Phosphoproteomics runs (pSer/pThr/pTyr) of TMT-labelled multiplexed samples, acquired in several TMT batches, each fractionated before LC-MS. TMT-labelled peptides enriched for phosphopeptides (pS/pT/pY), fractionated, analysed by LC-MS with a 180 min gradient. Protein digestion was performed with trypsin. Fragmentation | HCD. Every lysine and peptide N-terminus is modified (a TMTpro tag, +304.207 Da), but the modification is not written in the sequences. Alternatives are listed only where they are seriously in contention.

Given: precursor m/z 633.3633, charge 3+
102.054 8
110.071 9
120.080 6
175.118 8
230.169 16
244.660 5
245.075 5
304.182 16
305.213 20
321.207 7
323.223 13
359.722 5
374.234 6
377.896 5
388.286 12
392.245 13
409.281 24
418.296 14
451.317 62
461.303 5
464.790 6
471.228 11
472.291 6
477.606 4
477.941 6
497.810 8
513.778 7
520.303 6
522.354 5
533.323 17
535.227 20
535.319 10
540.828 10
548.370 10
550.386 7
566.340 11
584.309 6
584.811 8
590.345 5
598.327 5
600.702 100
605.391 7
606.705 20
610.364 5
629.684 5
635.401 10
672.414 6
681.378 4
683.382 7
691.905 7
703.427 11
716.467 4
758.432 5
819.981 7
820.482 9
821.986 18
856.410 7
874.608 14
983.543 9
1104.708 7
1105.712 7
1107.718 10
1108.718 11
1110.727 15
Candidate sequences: {"LDGLPNS[+79.9663]PIRK": 0.95}
Molecular formula: C69[13C]14H143N18[15N]4O25P
Intensity explained: 38%
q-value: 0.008
Order not shown by the fragments: P5-S7, P8-R10
Peaks accounted for:
102.054 8 (n/a)
110.071 9 (n/a)
120.080 6 (n/a)
175.118 8 (n/a)
230.169 16 (n/a)
244.660 5 (n/a)
245.075 5 (n/a)
304.182 16 (n/a)
305.213 20 (whole tag)
321.207 7 (n/a)
323.223 13 (n/a)
359.722 5 (n/a)
374.234 6 (n/a)
377.896 5 (n/a)
388.286 12 (n/a)
392.245 13 (n/a)
409.281 24 (y4^2+)
418.296 14 (b1)
451.317 62 (y1)
461.303 5 (n/a)
464.790 6 (n/a)
471.228 11 (n/a)
472.291 6 (n/a)
477.606 4 (n/a)
477.941 6 (n/a)
497.810 8 (n/a)
513.778 7 (n/a)
520.303 6 (n/a)
522.354 5 (n/a)
533.323 17 (b2)
535.227 20 (n/a)
535.319 10 (n/a)
540.828 10 (n/a)
548.370 10 (n/a)
550.386 7 (n/a)
566.340 11 (n/a)
584.309 6 (n/a)
584.811 8 (n/a)
590.345 5 (b3)
598.327 5 (y7^2+)
600.702 100 (prec-H3PO4^3+)
605.391 7 (n/a)
606.705 20 (n/a)
610.364 5 (n/a)
629.684 5 (n/a)
635.401 10 (n/a)
672.414 6 (n/a)
681.378 4 (n/a)
683.382 7 (y9^2+)
691.905 7 (y10-H3PO4^2+)
703.427 11 (b4)
716.467 4 (n/a)
758.432 5 (n/a)
819.981 7 (n/a)
820.482 9 (n/a)
821.986 18 (n/a)
856.410 7 (n/a)
874.608 14 (n/a)
983.543 9 (b7-H3PO4)
1104.708 7 (n/a)
1105.712 7 (n/a)
1107.718 10 (n/a)
1108.718 11 (n/a)
1110.727 15 (n/a)